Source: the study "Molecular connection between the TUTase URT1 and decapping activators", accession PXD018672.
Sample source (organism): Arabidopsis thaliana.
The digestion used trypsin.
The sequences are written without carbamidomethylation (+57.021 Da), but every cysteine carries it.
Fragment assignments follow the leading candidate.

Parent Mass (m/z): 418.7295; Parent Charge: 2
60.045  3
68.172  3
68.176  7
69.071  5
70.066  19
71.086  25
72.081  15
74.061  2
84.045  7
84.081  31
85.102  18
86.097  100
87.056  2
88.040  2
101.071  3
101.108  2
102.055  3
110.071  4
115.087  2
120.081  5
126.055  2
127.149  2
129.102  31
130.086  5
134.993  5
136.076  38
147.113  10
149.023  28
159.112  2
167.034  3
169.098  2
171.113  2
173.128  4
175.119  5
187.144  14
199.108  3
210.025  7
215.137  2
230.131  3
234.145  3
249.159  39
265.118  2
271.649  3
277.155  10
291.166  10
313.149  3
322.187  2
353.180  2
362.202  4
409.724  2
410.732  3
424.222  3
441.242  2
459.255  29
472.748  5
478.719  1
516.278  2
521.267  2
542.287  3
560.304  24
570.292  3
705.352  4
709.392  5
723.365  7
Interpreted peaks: 60.05 (immonium S) | 70.07 (immonium P) | 74.06 (immonium T) | 84.08 (immonium K-17) | 86.10 (immonium L/I) | 101.11 (immonium K) | 129.10 (y1-18) | 130.09 (y1-17) | 136.08 (immonium Y) | 147.11 (y1) | 169.10 (int(PA)) | 171.11 (int(TP-28)) | 199.11 (int(TP)) | 230.13 (y5^2+) | 234.15 (y2) | 249.16 (a2) | 265.12 (int(YT)) | 271.65 (y6-18^2+) | 277.16 (b2) | 291.17 (y3) | 313.15 (int(PAGS)) | 353.18 (y7-18^2+) | 362.20 (y4) | 409.72 (precursor-18^2+) | 441.24 (y5-18) | 459.26 (y5) | 542.29 (y6-18) | 560.30 (y6) | 705.35 (y7-18) | 723.37 (y7)
Putative peptide: IYTPAGSK (prob. 99%)
Modifications: none
Elemental formula: C38H61N9O12
Mass error: +0.6 ppm
Backbone bonds with an ion: 7 of 7
Measured neutral mass: 835.444 Da